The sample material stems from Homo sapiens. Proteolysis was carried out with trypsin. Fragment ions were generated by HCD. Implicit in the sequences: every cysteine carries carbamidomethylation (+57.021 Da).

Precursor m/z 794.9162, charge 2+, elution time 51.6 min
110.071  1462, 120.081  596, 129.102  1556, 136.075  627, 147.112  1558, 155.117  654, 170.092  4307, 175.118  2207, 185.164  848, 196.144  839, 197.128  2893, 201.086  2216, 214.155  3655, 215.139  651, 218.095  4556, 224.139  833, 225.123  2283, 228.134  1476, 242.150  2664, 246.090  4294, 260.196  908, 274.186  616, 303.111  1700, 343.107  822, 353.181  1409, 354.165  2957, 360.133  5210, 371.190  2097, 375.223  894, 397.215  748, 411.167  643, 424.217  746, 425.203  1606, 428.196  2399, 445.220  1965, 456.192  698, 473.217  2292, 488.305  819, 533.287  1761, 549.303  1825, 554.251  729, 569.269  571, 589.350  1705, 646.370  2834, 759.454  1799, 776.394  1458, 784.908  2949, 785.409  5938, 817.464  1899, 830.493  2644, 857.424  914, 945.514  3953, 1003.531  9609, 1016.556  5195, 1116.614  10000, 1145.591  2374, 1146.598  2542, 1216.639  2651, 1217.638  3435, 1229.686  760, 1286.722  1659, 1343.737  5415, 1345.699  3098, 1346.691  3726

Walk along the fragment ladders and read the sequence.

Converting the precursor at m/z 794.9162 (2+) to neutral mass gives 1587.818 Da.

The y ladder begins at 19.018 (water plus a proton) and is read from the C-terminus:
y1 147.112: +128.094 = K
y2 260.196: +113.084 = L/I
y3 375.223: +115.027 = D
y4 488.305: +113.082 = L/I
y5 589.350: +101.045 = T
y7 817.464: +228.114 = perhaps D + L/I, or E + V (order unknown)
y? 1003.531: +186.067 = perhaps W, or A + D, or E + G (order unknown)
y? 1116.614: +113.083 = L/I
y? 1229.686: +113.072 = L/I
y? 1286.722: +57.036 = G
y? 1343.737: +57.015 = G
From the final y ion to the full peptide (MH+): 245.09 = perhaps M + N (order unknown)

Beginning at a proton (1.007), read the b ions from the N-terminus:
b2 246.090: +245.083 = perhaps M + N (order unknown)
b3 303.111: +57.021 = G
b4 360.133: +57.022 = G
b5 473.217: +113.084 = L/I

Result: [245.083 Da]GGLL[186.067 Da][228.114 Da]TLDLK, incomplete where a mass is shown. Any L could be I.

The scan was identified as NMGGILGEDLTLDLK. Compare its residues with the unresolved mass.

245.083: NM, 245.083 by calculation
186.067: GE, 186.064 by calculation
228.114: DL, 228.111 by calculation
Peptide mass: 1587.818 Da (calculated).

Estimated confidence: 0.99
Fragment annotation: 1116.614 [y10]; 1003.531 [y9]; 1343.737 [y13]; 360.133 [b4]; 218.095 [a2]; 246.090 [b2]; 473.217 [b5]; 445.220 [a5]; 817.464 [y7]; 589.350 [y5]; 303.111 [b3]; 1286.722 [y12]; 147.112 [y1]; 129.102 [y1-H2O]; 228.134 [internal-GGI]; 260.196 [y2]; 375.223 [y3]; 343.107 [b4-NH3]; 488.305 [y4]; 1229.686 [y11]; 456.192 [b5-NH3]; 569.269 [b6-NH3]